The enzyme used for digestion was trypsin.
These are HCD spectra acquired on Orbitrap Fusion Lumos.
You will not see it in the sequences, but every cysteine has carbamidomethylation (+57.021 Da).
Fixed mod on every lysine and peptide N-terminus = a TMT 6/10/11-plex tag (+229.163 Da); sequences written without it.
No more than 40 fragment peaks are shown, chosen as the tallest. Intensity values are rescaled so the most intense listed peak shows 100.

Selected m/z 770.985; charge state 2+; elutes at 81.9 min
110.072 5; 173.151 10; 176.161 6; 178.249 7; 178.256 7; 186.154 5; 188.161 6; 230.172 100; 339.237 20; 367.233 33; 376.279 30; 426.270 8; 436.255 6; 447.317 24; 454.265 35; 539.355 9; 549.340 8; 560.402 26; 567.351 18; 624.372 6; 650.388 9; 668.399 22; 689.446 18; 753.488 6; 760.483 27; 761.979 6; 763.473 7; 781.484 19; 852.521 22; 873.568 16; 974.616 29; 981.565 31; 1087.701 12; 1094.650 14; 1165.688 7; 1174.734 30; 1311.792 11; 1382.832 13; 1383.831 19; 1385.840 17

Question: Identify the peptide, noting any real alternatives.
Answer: HSITLAELAK - 99%

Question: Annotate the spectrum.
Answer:
110.072	imm H
230.172	intact tag
339.237	a1
367.233	b1
376.279	y1
426.270	a2
436.255	b2-18
447.317	y2
454.265	b2
539.355	a3
549.340	b3-18
560.402	y3
567.351	b3
650.388	b4-18
668.399	b4
689.446	y4
753.488	a5
760.483	y5
761.979	precursor-18^2
763.473	b5-18
781.484	b5
852.521	b6
873.568	y6
974.616	y7
981.565	b7
1087.701	y8
1094.650	b8
1165.688	b9
1174.734	y9

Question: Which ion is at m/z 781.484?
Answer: The signal at m/z 781.484 is annotated b5: the first 5 residues (HSITL), charge 1+.

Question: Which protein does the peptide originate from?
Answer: Transcriptional regulator, LysR family (Dhaf_0263, B8G0R2), residues 180 to 189.

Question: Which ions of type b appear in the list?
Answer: b1, b2, b3, b4, b5, b6, b7, b8 and b9.